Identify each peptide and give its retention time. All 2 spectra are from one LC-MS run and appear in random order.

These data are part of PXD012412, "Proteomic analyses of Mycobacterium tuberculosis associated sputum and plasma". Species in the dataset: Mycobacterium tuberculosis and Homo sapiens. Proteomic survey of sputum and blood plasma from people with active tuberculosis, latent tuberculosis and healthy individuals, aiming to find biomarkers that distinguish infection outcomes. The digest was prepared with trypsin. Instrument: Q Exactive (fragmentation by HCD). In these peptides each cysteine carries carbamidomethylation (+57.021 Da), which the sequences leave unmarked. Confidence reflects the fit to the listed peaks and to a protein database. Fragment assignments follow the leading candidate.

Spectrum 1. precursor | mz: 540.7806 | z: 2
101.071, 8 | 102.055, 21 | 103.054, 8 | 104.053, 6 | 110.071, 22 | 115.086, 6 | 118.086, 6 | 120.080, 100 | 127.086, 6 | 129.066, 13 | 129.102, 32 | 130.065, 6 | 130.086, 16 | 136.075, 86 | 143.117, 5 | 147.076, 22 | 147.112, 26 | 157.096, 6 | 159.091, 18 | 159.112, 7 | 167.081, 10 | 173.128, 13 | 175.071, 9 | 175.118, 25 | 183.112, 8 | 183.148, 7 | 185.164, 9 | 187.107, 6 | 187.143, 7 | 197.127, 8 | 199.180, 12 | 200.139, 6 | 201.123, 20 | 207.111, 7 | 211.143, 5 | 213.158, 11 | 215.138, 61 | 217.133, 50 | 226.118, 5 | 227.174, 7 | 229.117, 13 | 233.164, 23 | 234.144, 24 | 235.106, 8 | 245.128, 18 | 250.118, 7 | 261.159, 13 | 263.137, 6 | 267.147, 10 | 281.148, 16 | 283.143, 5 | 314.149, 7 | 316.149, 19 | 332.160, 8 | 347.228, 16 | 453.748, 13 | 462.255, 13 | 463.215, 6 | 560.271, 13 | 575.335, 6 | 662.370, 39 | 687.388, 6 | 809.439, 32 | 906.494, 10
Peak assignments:
147.112: y1
234.144: y2
347.228: y3
462.255: y4
575.335: y5
662.370: y6
809.439: y7
906.494: y8
453.748: y8++
175.071: b2
129.102: y1-H2O
130.086: y1-NH3
147.076: a2
314.149: internal-SPF-H2O
316.149: internal-SLD
332.160: internal-SPF
463.215: internal-FSLD
560.271: internal-PFSLD
120.080: imm. F
Leading candidate: SSPFSLDLSK
P(correct): 99%
Eluted at 70.9 min

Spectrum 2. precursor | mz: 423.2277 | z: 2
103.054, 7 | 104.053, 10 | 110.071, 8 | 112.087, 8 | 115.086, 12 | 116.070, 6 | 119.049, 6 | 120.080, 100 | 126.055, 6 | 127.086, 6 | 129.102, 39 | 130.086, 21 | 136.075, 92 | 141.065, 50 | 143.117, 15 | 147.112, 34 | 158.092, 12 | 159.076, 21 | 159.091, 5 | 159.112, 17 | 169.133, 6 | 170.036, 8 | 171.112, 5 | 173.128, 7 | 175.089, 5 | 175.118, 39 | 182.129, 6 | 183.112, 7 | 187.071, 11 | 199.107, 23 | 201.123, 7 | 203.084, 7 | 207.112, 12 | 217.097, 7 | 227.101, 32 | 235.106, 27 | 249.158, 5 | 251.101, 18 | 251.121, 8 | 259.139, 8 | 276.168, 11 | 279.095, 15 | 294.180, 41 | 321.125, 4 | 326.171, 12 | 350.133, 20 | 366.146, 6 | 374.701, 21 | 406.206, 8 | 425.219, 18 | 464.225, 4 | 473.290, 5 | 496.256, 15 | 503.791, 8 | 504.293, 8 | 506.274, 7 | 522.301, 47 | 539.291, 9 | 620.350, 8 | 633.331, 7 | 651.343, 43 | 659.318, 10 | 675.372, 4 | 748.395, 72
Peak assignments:
175.118: y1
276.168: y2
522.301: y4
651.343: y5
748.395: y6
374.701: y6++
158.092: y1-NH3
259.139: y2-NH3
406.206: y3-NH3
504.293: y4-H2O
633.331: y5-H2O
326.171: internal-PEV
112.087: imm. R-NH3
120.080: imm. F
Leading candidate: PPEVFTR
P(correct): 98%
Eluted at 49.4 min